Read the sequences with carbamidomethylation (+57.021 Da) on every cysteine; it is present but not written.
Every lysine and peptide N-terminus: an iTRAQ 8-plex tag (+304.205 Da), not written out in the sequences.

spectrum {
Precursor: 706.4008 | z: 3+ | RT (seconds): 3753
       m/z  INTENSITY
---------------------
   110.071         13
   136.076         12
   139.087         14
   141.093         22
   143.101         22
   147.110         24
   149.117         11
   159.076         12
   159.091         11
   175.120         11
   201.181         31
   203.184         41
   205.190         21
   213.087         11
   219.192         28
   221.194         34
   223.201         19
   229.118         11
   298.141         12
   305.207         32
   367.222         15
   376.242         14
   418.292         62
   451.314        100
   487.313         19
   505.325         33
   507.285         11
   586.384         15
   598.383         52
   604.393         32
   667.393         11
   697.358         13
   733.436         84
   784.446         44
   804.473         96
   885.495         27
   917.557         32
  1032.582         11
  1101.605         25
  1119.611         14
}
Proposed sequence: LSVEALN(deam)SLTGEFK (prob. 0.99)
Molecular formula: C81[13C]14H157N21[15N]2O30 | Precursor mass error: -3.4 ppm | Share of listed intensity explained: 61% | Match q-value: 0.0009 | Source protein: Creatine kinase M-type (CKM, Q5XLD3) | Location: 157-170 | Species: Sus scrofa | Measured neutral mass: 2116.181 Da
Ion assignments: 451.314 [y1], 804.473 [b5], 733.436 [b4], 418.292 [b1], 598.383 [y2], 784.446 [y4], 505.325 [b2], 917.557 [b6], 604.393 [b3], 885.495 [y5], 1101.605 [b8-H2O], 487.313 [b2-H2O], 586.384 [b3-H2O], 1119.611 [b8], 159.076 [int(TG)], 1032.582 [b7], 229.118 [int(VE)]

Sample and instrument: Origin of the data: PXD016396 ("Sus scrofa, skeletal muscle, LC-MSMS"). Species of origin: Sus scrofa domesticus. Recorded for this sample: run type: fraction series; strain: Duroc x Landrace x Large White crossbred; material: longissimus dorsi skeletal muscle; multiplexed diets: control (1.31% lysine), lysine deficiency (0.83% lysine), lysine rescue, pooled reference; fraction: 14. Proteins were subjected to digestion with trypsin. Mass spectrometer: Orbitrap Fusion. Fragmentation method: HCD.